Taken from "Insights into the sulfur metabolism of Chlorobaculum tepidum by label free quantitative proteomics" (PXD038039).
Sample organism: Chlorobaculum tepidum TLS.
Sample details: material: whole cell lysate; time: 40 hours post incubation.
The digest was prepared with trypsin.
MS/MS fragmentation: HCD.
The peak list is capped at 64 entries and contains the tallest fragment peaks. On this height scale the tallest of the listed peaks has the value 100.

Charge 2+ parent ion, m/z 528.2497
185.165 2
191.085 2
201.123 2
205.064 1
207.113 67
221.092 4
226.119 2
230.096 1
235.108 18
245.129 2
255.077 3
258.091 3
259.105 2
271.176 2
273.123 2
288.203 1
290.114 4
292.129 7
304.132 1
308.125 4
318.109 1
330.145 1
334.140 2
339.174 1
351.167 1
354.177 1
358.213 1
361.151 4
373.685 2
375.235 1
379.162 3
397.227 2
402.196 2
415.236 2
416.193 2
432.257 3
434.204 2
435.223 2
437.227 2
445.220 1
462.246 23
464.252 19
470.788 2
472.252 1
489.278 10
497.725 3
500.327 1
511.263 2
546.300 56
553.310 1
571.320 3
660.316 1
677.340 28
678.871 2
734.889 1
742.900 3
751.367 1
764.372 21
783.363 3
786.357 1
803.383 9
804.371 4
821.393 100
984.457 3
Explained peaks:
mz,ion
288.203,y2 +LR
375.235,y3 +S
432.257,y4 +G
489.278,y5 +G
546.300,y6 +G
677.340,y7 +M
339.174,y7++
764.372,y8 +S
821.393,y9 +G
984.457,y10 +Y
235.108,b2 +AY
292.129,b3 +G
379.162,b4 +S
271.176,y2-NH3
472.252,y5-NH3
660.316,y7-NH3
373.685,y8-H2O++
803.383,y9-H2O
804.371,y9-NH3
402.196,y9-H2O++
361.151,b4-H2O
207.113,a2
351.167,a4
201.123,int. SL
221.092,int. YG
259.105,int. GGGS
290.114,int. YGS-H2O
308.125,int. YGS
First choice: AYGSMGGGSLR 0.99
Modified residues: none | Theoretical neutral mass: 1054.4866 Da | Error: -1.6 ppm | Share of listed intensity explained: 77% | Bond coverage: 9 of 10 | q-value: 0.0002 | From protein: Bacteriochlorophyll c-binding protein (csmA, P0A314) | Position in protein: 47-57 | Protein's organism: Chlorobaculum tepidum | Precursor neutral mass: 1054.485 Da | Order not fixed by the main ion series: L10-R11